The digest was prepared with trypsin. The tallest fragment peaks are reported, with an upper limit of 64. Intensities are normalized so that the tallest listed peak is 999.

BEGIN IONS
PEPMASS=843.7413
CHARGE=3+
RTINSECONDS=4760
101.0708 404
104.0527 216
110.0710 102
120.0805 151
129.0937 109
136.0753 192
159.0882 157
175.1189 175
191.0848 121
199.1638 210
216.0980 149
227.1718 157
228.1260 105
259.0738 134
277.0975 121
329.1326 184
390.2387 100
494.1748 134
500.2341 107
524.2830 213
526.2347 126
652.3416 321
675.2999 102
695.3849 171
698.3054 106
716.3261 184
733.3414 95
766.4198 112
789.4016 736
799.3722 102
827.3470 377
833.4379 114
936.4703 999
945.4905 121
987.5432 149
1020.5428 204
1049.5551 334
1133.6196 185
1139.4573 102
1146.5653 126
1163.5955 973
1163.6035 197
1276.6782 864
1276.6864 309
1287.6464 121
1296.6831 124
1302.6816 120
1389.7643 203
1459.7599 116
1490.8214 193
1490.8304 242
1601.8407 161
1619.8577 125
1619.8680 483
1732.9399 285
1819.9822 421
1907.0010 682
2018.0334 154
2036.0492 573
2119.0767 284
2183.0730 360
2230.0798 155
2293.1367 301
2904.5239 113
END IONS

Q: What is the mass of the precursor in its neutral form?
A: By the relation M = (m/z − 1.00728) × 3, M is 2528.202 Da.

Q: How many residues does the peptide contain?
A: Peptide length = 21 residues.

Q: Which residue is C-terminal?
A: R, arginine.

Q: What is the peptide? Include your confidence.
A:
  MSQM[Oxidation]ESSIETIINIFHQYSVR	0.90
  M[Oxidation]SQMESSIETIINIFHQYSVR	0.05
The fragments leave the site open.

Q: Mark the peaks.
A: 101.07 imm. Q, 104.05 imm. M, 110.07 imm. H, 120.08 imm. F, 136.08 imm. Y, 175.12 y1, 191.08 a2, 216.10 SQ internal, 494.17 b4, 524.28 y4, 652.34 y5, 695.38 y11^2, 789.40 y6, 936.47 y7, 945.49 y16-NH3^2, 1049.56 y8, 1146.57 y9-NH3, 1163.60 y9, 1276.68 y10, 1389.76 y11, 1490.82 y12, 1601.84 y13-H2O, 1619.86 y13, 1732.94 y14, 1819.98 y15, 1907.00 y16, 2018.03 y17-H2O, 2036.05 y17, 2119.08 y18-CH4SO, 2183.07 y18, 2293.14 y19-H2O